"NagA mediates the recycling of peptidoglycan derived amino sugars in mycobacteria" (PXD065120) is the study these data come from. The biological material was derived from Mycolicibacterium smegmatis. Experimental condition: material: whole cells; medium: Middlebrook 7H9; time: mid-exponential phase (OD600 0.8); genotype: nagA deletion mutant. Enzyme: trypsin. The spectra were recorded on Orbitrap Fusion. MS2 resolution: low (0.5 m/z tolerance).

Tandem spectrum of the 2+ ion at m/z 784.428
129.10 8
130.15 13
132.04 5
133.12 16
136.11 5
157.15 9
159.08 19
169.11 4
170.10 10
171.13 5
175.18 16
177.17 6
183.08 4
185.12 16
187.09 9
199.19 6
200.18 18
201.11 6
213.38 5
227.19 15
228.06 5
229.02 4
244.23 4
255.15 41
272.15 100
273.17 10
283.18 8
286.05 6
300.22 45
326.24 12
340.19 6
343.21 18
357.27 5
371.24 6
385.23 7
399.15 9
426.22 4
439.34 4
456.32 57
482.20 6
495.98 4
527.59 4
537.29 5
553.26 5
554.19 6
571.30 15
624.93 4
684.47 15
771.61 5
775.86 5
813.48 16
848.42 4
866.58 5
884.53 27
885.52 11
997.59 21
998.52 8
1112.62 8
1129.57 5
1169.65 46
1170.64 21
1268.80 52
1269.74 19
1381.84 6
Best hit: WLVGDLAELDLPAR - firm, 99%
Chemical formula: C72H114N18O21; Monoisotopic mass: 1566.8406 Da; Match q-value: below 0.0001; Protein: SAM-dependent methyltransferase (MSMEG_3430, A0QXU6); Precursor neutral mass: 1566.841 Da; Order not shown by the fragments: G4-A7, E8-L11, P12-A13
Explained peaks: 175.18 = y1; 343.21 = y3; 813.48 = y7; 1169.65 = y11; 1268.80 = y12; 1381.84 = y13; 300.22 = b2; 399.15 = b3; 157.15 = y1-H2O; 326.24 = y3-NH3; 439.34 = y4-NH3; 283.18 = b2-NH3; 272.15 = a2; 371.24 = a3; 456.32 = y4 or b4; 571.30 = b5 or y5; 684.47 = y6 or b6; 884.53 = y8 or b8; 997.59 = y9 or b9; 1170.64 = y11 M+1; 1269.74 = y12 M+1